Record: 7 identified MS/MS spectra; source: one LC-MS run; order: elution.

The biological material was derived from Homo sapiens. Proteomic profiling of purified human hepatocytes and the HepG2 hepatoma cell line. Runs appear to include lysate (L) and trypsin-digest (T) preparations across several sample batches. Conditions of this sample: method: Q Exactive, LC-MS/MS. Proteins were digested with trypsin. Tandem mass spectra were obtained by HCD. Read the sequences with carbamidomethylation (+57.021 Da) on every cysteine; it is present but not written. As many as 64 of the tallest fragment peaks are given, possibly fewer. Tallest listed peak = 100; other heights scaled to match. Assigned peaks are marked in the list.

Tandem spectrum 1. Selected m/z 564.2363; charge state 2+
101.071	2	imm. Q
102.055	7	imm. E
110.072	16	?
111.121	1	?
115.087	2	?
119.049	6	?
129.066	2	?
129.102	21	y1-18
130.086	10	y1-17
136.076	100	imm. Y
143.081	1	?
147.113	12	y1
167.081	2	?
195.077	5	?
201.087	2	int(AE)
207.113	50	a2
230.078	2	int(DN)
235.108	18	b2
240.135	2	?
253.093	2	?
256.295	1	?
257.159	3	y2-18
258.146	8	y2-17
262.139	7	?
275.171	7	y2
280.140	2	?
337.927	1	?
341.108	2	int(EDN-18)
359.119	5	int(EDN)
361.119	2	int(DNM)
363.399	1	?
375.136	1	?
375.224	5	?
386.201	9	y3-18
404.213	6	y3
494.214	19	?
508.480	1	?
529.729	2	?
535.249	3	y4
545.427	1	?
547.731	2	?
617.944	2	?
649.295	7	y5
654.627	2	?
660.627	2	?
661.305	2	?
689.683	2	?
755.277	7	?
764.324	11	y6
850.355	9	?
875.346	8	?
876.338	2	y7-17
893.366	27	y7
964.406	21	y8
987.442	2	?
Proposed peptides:
* YAEDNMEQK (confidence 0.99)

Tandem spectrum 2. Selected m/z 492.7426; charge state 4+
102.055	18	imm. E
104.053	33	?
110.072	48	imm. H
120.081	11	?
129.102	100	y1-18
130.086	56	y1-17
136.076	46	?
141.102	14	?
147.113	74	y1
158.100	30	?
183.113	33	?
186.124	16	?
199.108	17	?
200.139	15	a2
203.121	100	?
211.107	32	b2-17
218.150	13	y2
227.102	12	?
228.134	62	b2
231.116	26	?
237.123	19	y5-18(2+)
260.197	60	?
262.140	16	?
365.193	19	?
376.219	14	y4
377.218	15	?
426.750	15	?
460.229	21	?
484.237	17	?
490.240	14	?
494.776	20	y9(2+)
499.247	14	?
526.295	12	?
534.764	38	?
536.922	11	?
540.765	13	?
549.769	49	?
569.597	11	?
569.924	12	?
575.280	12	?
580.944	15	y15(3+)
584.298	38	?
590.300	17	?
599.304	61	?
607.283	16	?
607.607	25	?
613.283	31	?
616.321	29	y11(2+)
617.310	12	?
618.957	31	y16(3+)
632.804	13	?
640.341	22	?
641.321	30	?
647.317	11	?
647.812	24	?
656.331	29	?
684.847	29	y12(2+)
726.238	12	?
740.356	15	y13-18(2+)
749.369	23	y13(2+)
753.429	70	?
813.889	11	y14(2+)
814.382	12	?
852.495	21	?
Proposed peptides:
* LNNEEHNELREVDGTAK (confidence 0.99)

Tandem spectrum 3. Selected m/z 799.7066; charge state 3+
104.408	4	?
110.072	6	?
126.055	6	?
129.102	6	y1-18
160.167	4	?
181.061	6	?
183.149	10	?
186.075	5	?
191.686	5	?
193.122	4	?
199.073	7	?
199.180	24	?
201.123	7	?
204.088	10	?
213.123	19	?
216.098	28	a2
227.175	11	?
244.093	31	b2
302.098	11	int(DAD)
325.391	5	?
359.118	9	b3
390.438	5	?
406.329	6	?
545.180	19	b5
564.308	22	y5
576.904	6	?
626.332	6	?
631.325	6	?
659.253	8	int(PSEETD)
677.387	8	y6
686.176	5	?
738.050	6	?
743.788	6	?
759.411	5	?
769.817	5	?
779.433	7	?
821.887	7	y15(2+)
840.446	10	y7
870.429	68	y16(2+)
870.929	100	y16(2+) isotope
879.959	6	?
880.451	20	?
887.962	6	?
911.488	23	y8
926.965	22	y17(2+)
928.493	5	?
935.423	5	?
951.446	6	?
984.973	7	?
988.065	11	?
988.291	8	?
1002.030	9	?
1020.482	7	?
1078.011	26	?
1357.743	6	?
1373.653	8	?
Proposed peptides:
* NEDADLPSEETDGIAYISSSRK (confidence 0.90)

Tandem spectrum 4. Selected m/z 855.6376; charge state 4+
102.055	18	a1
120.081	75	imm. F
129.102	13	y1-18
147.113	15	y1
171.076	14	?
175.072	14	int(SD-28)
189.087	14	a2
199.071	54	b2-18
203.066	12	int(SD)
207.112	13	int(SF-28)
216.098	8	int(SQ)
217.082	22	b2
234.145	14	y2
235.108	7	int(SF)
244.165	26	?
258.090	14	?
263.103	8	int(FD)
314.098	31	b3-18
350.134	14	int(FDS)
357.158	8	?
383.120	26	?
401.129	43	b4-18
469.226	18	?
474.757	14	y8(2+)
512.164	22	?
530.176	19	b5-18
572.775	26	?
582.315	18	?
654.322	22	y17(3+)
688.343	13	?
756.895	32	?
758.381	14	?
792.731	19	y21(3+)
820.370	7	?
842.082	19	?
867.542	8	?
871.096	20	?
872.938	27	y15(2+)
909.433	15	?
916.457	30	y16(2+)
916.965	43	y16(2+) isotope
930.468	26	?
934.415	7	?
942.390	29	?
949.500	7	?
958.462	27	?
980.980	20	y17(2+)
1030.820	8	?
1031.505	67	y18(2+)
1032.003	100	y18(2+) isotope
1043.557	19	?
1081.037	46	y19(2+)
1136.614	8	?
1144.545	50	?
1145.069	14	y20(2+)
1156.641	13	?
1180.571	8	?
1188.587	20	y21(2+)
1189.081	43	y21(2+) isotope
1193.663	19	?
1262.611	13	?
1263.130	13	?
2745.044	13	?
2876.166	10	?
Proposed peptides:
* ESDSEFDSFSQVTESPVGREEEPHLHMVSK (confidence 0.90)

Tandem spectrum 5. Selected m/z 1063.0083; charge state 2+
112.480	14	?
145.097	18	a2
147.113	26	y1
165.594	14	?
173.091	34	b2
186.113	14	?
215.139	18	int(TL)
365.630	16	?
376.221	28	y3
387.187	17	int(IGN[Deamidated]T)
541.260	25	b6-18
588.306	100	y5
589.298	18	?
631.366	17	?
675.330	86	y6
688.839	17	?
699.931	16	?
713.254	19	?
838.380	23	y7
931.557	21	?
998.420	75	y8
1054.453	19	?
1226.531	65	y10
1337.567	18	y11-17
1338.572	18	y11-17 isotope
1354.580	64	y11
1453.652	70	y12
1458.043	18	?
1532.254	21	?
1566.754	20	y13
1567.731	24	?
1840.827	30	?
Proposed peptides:
* TAIGN[Deamidated]TLVQDICYSPDTQK (confidence 0.99)

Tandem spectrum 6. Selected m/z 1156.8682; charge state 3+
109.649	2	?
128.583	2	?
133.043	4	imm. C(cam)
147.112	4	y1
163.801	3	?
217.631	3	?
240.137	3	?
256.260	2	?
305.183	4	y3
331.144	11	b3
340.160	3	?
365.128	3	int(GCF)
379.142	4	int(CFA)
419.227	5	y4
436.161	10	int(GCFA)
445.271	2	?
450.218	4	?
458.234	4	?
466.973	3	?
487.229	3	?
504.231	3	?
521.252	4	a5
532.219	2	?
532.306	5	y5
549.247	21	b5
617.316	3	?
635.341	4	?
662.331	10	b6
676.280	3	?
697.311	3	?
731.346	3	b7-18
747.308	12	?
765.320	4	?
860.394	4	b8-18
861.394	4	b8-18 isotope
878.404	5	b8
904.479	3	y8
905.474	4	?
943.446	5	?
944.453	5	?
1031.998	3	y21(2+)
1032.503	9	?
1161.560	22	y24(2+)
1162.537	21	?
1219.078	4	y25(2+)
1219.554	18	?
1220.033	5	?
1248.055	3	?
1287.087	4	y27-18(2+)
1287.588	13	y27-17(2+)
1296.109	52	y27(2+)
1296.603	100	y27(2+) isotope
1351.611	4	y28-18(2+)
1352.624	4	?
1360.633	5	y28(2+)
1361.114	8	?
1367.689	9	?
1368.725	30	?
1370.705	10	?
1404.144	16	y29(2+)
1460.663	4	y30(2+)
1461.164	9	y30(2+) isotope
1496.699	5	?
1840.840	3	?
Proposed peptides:
* IGCFALSEPGN[Deamidated]GSDAGAASTTARAEGDSWVLNGTK (confidence 0.90)

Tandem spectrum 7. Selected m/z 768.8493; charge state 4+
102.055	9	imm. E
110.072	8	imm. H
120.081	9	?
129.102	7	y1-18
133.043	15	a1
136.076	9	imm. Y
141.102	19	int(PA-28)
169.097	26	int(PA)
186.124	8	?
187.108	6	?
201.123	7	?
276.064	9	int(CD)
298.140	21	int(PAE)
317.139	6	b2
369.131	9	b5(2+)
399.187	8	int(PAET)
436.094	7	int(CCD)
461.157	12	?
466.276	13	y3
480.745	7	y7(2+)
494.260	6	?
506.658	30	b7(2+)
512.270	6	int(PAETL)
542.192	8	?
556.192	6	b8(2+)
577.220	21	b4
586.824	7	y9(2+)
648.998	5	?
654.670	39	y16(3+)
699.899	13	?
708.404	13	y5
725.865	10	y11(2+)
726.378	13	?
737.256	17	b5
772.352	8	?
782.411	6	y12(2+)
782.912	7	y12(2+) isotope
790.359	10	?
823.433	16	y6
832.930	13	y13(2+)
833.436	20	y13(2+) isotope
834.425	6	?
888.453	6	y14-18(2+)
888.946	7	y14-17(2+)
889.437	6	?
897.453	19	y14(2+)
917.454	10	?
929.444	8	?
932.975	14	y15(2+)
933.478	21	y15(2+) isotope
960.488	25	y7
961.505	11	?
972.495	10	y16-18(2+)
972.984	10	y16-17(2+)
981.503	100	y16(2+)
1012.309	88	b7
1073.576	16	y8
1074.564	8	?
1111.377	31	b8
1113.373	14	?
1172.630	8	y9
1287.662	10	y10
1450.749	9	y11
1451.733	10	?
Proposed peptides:
* CRMECCDVPAETLYDVLHDIEYRK (confidence 0.99)